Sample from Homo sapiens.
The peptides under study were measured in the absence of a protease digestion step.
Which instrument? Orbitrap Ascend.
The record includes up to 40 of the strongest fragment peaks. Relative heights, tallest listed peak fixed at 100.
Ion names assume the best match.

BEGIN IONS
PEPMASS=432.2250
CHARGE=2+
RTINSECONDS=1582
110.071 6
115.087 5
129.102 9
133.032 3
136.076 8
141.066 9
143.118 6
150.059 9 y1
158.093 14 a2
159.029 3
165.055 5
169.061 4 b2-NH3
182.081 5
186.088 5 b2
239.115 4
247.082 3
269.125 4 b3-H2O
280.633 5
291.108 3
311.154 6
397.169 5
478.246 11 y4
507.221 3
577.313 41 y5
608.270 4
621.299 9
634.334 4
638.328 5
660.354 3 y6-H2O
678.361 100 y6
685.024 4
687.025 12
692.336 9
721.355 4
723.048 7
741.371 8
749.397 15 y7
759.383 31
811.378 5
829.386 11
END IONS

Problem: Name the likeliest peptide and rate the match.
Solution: NATVRTAM
ID confidence: near certain, 99%

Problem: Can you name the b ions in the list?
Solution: b2.